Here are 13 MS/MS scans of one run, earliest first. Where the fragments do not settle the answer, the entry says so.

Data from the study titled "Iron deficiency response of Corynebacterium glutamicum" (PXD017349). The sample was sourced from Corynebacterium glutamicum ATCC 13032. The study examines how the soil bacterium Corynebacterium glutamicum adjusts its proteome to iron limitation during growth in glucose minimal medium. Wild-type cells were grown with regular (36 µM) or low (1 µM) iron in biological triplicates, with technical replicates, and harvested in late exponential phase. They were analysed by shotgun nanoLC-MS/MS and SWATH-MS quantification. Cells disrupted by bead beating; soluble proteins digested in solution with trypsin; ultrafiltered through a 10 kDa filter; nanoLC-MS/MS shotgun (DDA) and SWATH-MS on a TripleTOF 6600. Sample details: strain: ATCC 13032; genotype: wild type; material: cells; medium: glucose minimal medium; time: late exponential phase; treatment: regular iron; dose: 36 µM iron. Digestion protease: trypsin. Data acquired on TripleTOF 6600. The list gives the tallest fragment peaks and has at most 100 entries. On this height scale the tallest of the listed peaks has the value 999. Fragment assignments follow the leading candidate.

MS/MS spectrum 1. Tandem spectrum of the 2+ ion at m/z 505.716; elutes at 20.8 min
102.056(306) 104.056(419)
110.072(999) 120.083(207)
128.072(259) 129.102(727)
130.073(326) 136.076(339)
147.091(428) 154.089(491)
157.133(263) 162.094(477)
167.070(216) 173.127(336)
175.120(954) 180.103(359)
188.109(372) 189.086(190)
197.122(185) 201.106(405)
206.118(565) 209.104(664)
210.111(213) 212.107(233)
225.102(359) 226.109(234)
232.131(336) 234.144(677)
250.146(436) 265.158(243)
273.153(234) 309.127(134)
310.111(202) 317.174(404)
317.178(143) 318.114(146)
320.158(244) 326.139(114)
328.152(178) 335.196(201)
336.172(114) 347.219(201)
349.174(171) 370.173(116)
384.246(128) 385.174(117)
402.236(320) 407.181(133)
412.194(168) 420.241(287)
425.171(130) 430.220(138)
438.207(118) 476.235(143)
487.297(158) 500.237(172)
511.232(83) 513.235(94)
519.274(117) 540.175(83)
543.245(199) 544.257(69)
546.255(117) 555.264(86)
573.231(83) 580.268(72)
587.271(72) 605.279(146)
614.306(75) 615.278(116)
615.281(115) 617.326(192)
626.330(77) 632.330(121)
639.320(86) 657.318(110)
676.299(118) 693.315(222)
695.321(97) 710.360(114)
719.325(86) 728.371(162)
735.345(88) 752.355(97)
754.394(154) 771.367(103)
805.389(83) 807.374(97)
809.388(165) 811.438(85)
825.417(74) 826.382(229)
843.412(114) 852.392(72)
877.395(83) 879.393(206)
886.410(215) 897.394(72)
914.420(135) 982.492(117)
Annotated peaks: 129.102 y1-18; 234.144 y2; 104.056 imm. M; 102.056 imm. E; 693.315 y6; 879.393 y8; 349.174 y3; 318.114 b3; 676.299 y6-17
Shortlist:
  MGEWSADSK (90%)
Calculated mass: 1009.4175 Da; Protein match: Isocitrate dehydrogenase [NADP] (icd, P50216)

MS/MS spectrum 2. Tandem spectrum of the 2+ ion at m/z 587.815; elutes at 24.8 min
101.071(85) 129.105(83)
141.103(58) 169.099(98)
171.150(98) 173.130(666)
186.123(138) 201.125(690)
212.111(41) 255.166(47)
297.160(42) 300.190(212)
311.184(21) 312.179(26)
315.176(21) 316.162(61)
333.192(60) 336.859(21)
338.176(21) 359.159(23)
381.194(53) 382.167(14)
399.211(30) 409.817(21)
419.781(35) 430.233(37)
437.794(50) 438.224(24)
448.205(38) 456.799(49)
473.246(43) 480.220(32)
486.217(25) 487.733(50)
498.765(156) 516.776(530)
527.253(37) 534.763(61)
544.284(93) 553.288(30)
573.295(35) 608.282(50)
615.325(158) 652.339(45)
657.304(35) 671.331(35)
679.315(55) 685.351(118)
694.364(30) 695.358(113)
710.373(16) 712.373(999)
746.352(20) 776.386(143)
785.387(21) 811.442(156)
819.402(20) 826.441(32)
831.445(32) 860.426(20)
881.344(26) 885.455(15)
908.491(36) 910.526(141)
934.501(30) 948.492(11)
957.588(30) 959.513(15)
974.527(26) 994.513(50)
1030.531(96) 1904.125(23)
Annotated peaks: 712.373 y8-64; 201.125 b2; 173.130 a2; 300.190 b3; 615.325 y7-64; 811.442 y9-64; 776.386 y8; 544.284 y6-64; 316.162 y3-17; 333.192 y3; 679.315 y7; 608.282 y6; 473.246 y5-64; 480.220 y4; 974.527 y10; 438.224 y9^2+; 315.176 y3-18
Shortlist:
  TVVVPAAGM[+15.9949]GTR (99%)
Calculated mass: 1173.6176 Da; Protein match: UTP--glucose-1-phosphate uridylyltransferase (Cgl0367, Q8NTE0)

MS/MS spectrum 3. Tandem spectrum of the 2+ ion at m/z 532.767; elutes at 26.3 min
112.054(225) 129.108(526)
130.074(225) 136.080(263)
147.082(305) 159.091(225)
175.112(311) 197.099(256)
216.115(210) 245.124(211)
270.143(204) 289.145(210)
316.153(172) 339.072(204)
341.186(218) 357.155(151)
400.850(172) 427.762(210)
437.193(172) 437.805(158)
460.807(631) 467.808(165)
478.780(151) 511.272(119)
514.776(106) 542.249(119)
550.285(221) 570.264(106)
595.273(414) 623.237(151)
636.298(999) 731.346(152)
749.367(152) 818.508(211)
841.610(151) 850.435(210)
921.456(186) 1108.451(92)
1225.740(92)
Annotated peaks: 636.298 y6; 245.124 y2-17; 850.435 y8; 921.456 y9; 316.153 b3; 749.367 y7
Shortlist:
  [+42.0106]-TATLSAESSR (90%)
Calculated mass: 1063.5146 Da; Protein match: Class E sortase (Cgl2939, Q8NLK3)

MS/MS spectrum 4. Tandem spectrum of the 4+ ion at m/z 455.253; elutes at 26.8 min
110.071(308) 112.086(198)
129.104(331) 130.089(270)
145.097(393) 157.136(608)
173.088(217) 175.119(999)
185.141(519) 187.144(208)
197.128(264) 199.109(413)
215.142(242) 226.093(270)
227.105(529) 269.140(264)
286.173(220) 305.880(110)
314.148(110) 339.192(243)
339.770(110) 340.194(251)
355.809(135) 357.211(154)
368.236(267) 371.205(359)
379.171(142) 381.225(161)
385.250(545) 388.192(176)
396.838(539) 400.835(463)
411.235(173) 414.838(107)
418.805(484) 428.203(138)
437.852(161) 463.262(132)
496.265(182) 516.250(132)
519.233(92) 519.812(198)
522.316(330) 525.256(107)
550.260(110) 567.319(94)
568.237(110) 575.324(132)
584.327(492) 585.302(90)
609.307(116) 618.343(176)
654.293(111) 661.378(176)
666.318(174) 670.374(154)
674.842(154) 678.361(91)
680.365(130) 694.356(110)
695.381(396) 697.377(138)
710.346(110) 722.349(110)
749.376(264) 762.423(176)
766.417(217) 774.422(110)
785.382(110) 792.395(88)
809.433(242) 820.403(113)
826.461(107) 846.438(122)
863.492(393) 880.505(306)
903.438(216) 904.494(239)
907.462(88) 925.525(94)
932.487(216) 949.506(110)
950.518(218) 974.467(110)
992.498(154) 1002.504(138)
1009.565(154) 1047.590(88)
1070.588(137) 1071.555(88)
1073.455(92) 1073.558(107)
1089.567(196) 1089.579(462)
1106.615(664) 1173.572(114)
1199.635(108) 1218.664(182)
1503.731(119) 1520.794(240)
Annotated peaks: 175.119 y1; 1106.615 y9; 157.136 a2; 385.250 y3; 1089.579 y9-17; 695.381 b7-17; 863.492 y7-17; 522.316 y4; 110.071 imm. H; 880.505 y7; 368.236 y3-17; 1520.794 y13; 112.086 imm. R-17; 496.265 internal-TTRH; 661.378 y5-17; 762.423 y6-17; 381.225 y6-18^2+; 357.211 internal-AITA; 1009.565 y8; 314.148 internal-ANQ; 567.319 b6-17; 585.302 internal-PETTR
Shortlist:
  IAITANQPETTRHPIR (90%)
Calculated mass: 1816.9908 Da; Protein match: GTPase Era (era, Q8NNB9)

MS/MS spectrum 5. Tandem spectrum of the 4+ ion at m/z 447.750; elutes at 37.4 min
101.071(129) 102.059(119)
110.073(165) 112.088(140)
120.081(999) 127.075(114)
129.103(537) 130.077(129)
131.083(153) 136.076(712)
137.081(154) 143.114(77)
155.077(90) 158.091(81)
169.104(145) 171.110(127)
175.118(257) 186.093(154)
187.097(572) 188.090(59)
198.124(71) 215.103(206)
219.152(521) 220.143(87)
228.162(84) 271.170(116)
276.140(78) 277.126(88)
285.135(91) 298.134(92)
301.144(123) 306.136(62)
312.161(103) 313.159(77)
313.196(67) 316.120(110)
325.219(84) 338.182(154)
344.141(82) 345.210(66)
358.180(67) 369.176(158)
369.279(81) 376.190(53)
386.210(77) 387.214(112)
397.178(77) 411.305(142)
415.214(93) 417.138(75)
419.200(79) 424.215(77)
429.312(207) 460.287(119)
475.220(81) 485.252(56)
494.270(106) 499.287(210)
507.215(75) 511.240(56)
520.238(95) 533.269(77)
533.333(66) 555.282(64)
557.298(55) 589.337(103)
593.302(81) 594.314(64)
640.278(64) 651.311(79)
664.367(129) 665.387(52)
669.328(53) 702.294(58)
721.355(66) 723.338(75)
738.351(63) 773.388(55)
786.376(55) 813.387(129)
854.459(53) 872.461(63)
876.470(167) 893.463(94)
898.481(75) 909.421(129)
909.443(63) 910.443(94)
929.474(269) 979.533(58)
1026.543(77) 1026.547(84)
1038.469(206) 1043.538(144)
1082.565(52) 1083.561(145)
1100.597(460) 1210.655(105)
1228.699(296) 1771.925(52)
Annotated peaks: 120.081 imm. F; 1100.597 y11; 1228.699 y12; 929.474 y9-17; 175.118 y1; 215.103 b2; 1083.561 y11-17; 1043.538 b11; 112.088 imm. R-17; 664.367 y13^2+; 460.287 y4; 1210.655 y12-18; 589.337 y5; 158.091 y1-17; 1026.543 b11-17; 872.461 y8-17; 485.252 b10-17^2+; 1082.565 y11-18
Shortlist:
  VDVFVKGPGSGRETAIR (99%)
Calculated mass: 1786.9690 Da; Protein match: Small ribosomal subunit protein uS11 (rpsK, Q8NSV5)

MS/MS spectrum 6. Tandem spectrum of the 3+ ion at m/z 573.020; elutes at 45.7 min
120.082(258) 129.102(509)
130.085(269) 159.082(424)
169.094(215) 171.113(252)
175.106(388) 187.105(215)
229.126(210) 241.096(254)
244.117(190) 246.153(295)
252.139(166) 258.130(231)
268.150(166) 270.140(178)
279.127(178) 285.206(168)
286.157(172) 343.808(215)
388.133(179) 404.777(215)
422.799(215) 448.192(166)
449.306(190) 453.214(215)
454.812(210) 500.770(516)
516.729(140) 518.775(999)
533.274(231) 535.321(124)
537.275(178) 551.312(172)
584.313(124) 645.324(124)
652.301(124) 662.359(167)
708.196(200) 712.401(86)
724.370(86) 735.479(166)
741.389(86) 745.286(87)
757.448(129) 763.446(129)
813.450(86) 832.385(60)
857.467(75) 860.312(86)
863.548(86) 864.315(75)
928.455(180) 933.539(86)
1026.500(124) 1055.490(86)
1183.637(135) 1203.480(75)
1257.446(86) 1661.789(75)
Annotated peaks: 129.102 y1-18; 130.085 y1-17; 551.312 b4; 285.206 b2; 763.446 b6
Shortlist:
  KRHEVLQLDLLKPK (60%)

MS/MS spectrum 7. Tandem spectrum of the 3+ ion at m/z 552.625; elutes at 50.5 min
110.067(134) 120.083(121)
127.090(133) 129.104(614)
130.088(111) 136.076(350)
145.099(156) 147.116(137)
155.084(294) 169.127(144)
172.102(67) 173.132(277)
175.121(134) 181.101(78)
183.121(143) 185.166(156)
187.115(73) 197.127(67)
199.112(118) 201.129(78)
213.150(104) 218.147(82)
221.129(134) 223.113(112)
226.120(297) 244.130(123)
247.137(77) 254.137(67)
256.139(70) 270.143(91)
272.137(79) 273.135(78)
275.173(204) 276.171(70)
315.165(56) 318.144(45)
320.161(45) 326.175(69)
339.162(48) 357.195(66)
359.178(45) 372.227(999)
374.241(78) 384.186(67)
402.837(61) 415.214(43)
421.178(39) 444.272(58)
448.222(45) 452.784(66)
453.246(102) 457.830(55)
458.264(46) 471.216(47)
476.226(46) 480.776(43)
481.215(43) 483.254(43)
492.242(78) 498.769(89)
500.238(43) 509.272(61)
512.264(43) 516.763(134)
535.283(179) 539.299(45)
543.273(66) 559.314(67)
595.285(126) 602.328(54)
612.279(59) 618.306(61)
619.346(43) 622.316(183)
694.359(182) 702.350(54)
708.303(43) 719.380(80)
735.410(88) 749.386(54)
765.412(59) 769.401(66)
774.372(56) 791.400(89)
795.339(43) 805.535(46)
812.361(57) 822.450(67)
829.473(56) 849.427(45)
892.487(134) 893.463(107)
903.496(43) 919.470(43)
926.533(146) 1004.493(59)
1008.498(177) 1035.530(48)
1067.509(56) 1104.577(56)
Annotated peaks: 372.227 y4; 129.104 y1-18; 136.076 imm. Y; 226.120 internal-PGA; 155.084 b2-18; 275.173 y3; 622.316 y6; 535.283 y5; 1008.498 y10; 145.099 a2; 147.116 y1; 120.083 imm. F; 130.088 y1-17; 893.463 y9; 735.410 y7; 218.147 y2; 492.242 internal-TFKD; 822.450 y8; 509.272 b10-17^2+; 1104.577 b11-17; 315.165 internal-KDA; 318.144 internal-YPG
Shortlist:
  ATVTFKDASLSYPGAK (99%)
Calculated mass: 1654.8566 Da; Protein match: Trehalose import ATP-binding protein SugC (Cgl2463, Q8NMV1)

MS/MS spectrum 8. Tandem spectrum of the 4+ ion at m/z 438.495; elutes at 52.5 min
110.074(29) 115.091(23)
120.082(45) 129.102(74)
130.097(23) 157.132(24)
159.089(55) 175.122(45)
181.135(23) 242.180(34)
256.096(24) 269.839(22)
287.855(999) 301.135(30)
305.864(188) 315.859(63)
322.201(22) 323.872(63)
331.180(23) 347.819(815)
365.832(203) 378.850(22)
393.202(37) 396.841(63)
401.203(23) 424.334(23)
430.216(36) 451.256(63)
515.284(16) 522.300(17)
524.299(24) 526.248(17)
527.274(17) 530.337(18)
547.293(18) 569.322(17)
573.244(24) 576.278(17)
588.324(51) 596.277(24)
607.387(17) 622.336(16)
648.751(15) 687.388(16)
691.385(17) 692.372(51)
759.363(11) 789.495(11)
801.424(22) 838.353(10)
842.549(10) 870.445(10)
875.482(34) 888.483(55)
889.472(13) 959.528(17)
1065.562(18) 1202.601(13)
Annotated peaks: 888.483 y7; 588.324 y4; 175.122 y1; 801.424 y6; 687.388 y5; 1202.601 y11; 870.445 y7-18
Shortlist:
  KLPIPGADASNVHYLR (90%)
Calculated mass: 1749.9526 Da; Protein match: Uncharacterized NAD(FAD)-dependent dehydrogenases (Cgl2709, Q8NM70)

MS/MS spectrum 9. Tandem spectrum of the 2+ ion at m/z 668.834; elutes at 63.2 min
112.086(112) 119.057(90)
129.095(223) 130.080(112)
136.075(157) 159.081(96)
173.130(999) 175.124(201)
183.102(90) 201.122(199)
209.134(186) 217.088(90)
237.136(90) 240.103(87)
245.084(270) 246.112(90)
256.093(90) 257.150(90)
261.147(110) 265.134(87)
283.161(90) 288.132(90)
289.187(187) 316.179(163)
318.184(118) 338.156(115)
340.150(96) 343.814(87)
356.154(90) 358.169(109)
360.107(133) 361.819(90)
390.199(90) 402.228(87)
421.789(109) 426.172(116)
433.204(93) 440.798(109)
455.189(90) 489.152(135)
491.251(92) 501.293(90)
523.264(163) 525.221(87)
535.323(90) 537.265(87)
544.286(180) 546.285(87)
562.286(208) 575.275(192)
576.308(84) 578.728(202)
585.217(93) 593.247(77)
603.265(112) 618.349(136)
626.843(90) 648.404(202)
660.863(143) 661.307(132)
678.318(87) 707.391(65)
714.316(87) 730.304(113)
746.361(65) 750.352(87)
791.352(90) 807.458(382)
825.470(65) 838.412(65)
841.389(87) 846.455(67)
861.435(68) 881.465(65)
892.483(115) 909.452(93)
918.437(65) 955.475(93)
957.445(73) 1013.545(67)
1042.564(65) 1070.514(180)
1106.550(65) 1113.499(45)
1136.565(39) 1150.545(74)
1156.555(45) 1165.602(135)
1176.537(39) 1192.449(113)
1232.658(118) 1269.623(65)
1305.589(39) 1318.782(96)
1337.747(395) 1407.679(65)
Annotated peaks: 173.130 a2; 648.404 y6; 201.122 b2; 289.187 y3; 892.483 y8; 535.323 y5; 1136.565 y10
Shortlist:
  SLDEDELFVAAK (90%)
Calculated mass: 1335.6558 Da; Protein match: Pyridoxal 5'-phosphate synthase subunit PdxS (pdxS, P82134)

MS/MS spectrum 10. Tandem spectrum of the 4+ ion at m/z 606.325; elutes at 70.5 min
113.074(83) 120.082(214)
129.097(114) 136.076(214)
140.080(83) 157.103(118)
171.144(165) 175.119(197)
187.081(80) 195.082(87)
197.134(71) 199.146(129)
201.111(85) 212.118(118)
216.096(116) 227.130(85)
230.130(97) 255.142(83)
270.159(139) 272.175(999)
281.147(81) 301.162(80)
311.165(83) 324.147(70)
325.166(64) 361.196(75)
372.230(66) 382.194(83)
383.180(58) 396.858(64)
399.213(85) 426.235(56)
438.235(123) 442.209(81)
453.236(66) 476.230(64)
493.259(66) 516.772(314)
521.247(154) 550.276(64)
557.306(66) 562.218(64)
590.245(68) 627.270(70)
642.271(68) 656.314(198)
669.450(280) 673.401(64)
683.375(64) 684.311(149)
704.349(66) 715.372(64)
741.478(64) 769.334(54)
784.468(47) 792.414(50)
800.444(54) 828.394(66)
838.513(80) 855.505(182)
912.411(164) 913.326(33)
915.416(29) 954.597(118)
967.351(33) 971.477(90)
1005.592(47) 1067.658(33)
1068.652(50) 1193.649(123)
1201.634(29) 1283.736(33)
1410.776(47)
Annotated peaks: 136.076 imm. Y; 656.314 a6; 175.119 y1; 855.505 y8; 521.247 b5; 684.311 b6; 301.162 b3; 784.468 y7; 1067.658 y10; 1283.736 y12
Shortlist:
  RGSGYYIDVGASELVADGKIPVR (90%)
Calculated mass: 2421.2652 Da; Protein match: Predicted flavoprotein involved in K+ transport (Cgl2887, Q8NLQ2)

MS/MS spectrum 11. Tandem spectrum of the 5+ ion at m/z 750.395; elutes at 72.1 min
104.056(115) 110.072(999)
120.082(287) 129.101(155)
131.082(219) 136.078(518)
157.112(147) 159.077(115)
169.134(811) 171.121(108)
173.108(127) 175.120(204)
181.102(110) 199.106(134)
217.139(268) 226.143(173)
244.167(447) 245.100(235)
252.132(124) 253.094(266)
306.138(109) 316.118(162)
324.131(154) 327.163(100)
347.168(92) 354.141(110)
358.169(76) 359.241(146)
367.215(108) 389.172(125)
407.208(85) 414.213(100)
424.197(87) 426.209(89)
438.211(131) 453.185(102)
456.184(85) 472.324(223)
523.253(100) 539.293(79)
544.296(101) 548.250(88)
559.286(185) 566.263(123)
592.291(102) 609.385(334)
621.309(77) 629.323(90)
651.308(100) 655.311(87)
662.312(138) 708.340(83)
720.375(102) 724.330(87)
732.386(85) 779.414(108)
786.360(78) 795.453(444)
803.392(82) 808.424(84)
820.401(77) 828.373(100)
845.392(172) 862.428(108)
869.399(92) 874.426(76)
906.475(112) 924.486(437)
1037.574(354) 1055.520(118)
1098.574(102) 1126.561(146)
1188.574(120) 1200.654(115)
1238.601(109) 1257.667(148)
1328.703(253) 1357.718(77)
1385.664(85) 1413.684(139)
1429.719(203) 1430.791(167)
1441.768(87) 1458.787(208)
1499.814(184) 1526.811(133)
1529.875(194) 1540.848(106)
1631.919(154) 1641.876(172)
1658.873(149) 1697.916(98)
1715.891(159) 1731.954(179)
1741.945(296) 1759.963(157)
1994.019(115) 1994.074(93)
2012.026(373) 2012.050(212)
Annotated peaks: 110.072 imm. H; 136.078 imm. Y; 795.453 y7; 924.486 y8; 2012.026 b17; 1037.574 y9; 609.385 y5; 1741.945 b15-18; 253.094 internal-HD; 1328.703 y12; 472.324 y4; 1458.787 b12; 175.120 y1; 1429.719 y13; 1731.954 a15; 845.392 b6-17; 1641.876 b14-17; 1759.963 b15; 324.131 internal-GEH; 1658.873 b14; 1257.667 y11; 1126.561 b9-17; 359.241 y3; 1526.811 y14; 1055.520 b8-17; 1994.019 b17-18; 1200.654 y10; 906.475 y8-18; 354.141 internal-THD; 779.414 b13^2+; 862.428 b6; 414.213 b3; 629.323 y11^2+; 1441.768 b12-17; 1357.718 b11
Shortlist:
  RQEEYRPLALTTVTTHDLPPTAGYLEGEHIALR (99%)
Calculated mass: 3746.9380 Da; Protein match: 4-alpha-glucanotransferase (Cgl2297, Q8NNA7)

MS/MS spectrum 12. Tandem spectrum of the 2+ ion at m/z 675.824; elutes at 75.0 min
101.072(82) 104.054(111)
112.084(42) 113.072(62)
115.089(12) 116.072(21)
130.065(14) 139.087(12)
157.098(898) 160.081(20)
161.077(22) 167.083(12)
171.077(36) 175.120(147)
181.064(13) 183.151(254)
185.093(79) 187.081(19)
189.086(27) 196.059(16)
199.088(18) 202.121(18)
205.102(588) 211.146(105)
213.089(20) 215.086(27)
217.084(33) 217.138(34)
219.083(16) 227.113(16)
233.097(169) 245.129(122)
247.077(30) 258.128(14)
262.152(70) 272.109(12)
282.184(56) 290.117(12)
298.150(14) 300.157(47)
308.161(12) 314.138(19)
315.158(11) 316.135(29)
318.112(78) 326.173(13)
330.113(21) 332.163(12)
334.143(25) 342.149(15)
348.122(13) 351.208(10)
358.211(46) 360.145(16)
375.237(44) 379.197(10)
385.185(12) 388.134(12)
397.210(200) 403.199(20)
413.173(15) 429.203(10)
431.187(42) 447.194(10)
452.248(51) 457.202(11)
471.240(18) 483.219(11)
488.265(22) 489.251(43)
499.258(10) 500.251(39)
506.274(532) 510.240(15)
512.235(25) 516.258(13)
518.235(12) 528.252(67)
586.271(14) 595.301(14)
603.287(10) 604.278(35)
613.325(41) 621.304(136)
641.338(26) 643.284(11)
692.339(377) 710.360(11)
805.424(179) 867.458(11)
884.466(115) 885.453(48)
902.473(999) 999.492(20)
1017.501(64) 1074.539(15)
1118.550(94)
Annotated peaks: 902.473 y8; 205.102 a2; 506.274 y4; 692.339 y6; 183.151 internal-PI-28; 397.210 internal-DPIA; 805.424 y7; 233.097 b2; 175.120 y1; 621.304 y5; 245.129 y2-17; 884.466 y8-18; 104.054 imm. M; 211.146 internal-PI; 1118.550 y10; 185.093 internal-DP-28; 318.112 internal-ADM; 262.152 y2; 528.252 internal-PIADM; 1017.501 y9; 282.184 internal-PIA; 885.453 y8-17; 300.157 internal-IAD; 358.211 y3-17; 375.237 y3; 489.251 y4-17; 500.251 y9-18^2+; 604.278 y5-17; 217.084 internal-TD; 247.077 internal-DM; 316.135 b3-18; 215.086 b2-18; 189.086 internal-TD-28; 334.143 b3; 488.265 y4-18; 330.113 internal-MTD-18; 213.089 internal-DP; 999.492 y9-18; 348.122 internal-MTD; 326.173 internal-DPI; 332.163 internal-MLS; 603.287 y5-18; 447.194 internal-DMLS
Shortlist:
  TMTDPIADMLSR (99%)
Calculated mass: 1349.6319 Da; Protein match: Small ribosomal subunit protein uS8 (rpsH, Q8NSX8)

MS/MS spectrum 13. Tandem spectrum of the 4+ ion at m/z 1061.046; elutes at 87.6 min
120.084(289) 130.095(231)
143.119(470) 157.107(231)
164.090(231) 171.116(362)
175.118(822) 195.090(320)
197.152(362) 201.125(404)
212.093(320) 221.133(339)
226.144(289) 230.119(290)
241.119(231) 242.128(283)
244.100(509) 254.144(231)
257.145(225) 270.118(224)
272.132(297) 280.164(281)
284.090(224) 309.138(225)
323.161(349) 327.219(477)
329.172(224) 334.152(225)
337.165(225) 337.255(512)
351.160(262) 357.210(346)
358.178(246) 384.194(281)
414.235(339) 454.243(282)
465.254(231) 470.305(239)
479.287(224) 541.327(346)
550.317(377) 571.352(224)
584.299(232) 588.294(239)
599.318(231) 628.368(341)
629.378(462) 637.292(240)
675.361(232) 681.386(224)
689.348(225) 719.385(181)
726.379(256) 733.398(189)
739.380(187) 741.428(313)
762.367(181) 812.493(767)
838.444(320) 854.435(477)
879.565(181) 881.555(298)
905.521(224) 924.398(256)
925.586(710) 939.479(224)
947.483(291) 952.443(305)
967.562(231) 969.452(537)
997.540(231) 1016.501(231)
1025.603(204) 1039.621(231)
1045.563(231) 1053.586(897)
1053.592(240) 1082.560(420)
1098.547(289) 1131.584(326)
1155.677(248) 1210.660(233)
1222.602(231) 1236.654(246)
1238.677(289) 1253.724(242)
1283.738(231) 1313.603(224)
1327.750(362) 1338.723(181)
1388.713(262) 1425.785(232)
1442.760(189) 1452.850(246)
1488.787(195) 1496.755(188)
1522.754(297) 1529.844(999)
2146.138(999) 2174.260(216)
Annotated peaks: 1529.844 y14; 2146.138 y20; 1053.586 b10; 175.118 y1; 812.493 y8; 925.586 y9; 143.119 a2; 628.368 y6; 470.305 y4; 157.107 y1-18; 689.348 b13-17^2+; 571.352 y5
Shortlist:
  GLDGVDILNRLNNEVETQDGPVTFDGEFDRIALGTPVVR (60%)